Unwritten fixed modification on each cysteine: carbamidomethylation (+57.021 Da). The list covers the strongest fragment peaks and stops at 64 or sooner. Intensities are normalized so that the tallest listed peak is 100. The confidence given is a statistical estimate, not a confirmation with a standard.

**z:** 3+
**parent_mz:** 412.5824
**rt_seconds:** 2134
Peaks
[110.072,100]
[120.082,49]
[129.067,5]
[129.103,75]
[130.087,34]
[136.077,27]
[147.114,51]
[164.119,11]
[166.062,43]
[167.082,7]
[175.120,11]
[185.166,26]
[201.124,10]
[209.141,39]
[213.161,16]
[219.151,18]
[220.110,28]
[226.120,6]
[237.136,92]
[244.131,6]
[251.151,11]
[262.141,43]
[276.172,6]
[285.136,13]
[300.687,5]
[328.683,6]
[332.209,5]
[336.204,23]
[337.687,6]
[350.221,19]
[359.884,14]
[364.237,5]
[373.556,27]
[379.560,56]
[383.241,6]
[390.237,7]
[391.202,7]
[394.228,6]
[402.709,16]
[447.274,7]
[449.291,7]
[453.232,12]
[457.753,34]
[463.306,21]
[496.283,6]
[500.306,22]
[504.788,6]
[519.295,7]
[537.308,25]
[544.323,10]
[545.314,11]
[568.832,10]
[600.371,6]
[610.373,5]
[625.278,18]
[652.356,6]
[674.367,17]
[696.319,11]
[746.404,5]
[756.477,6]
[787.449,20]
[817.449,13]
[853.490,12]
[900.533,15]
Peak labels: 147.114: y1, 262.141: y2, 390.237: y3, 537.308: y4, 674.367: y5, 337.687: y5^2, 787.449: y6, 394.228: y6^2, 900.533: y7, 500.306: y8^2, 568.832: y9^2, 379.560: y9^3, 237.136: b2, 336.204: b3, 449.291: b4, 350.221: b6^2, 545.314: b9^2, 129.103: y1-H2O, 130.087: y1-NH3, 244.131: y2-H2O, 519.295: y4-H2O, 209.141: a2, 185.166: int. VI-CO, 213.161: int. VI, 251.151: int. LH, 276.172: int. FK, 285.136: int. HF, 364.237: int. ILH, 391.202: int. FKN(deam), 463.306: int. HVIL, 110.072: imm H, 120.082: imm F
Plausible peptides: {"VHVILHFKN(deam)K": "high"}
Elemental formula: C59H94N16O13
Monoisotopic mass: 1234.7186 Da
Precursor mass error: +5.4 ppm
Bonds covered: 9 of 9
Source protein: Calreticulin-3 (CALR3, Q96L12)
Location: 144-153
Organism: Homo sapiens
Precursor neutral mass: 1234.725 Da
Stretches of unproven order: none

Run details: The sample is from Homo sapiens. Digestion enzyme: trypsin. The data were collected using HCD fragmentation.